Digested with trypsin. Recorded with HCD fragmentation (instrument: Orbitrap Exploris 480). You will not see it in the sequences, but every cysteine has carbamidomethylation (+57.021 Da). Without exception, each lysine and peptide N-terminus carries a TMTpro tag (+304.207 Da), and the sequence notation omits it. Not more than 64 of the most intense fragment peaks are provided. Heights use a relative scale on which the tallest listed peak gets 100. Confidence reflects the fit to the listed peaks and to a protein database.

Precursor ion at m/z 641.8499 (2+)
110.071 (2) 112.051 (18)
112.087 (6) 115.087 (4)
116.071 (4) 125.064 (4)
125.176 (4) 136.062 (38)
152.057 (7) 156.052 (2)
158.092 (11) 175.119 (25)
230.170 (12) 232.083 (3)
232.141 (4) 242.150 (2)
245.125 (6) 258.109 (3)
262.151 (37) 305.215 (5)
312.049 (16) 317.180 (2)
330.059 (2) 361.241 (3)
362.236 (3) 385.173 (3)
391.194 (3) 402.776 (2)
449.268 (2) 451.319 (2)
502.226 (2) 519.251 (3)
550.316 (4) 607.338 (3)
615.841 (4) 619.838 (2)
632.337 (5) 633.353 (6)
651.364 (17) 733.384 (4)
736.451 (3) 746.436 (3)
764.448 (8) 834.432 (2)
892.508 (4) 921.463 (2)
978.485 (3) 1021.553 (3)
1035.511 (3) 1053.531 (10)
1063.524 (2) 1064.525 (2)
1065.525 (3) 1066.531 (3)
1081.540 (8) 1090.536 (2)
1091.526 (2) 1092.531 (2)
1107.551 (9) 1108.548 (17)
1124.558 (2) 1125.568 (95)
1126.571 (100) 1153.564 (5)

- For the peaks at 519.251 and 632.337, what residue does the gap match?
  The peaks are 113.086 apart, matching leucine or isoleucine (L/I) with residue mass 113.084.

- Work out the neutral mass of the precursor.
  Multiplying (m/z − 1.00728) by 2 gives a neutral mass of 1281.685 Da.

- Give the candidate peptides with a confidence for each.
  GSTTLQESR
Probability: 0.99
Not ruled out: none close

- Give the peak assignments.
  175.119 [y1+], 262.151 [y2+], 391.194 [y3+], 519.251 [y4+], 632.337 [y5+], 733.384 [y6+], 834.432 [y7+], 921.463 [y8+], 362.236 [b1+], 449.268 [b2+], 550.316 [b3+], 651.364 [b4+], 764.448 [b5+], 892.508 [b6+], 1021.553 [b7+], 158.092 [y1-NH3+], 245.125 [y2-NH3+], 502.226 [y4-NH3+], 633.353 [b4-H2O+], 746.436 [b5-H2O+], 736.451 [a5+], 112.087 [R-NH3 immonium], 305.215 [intact tag]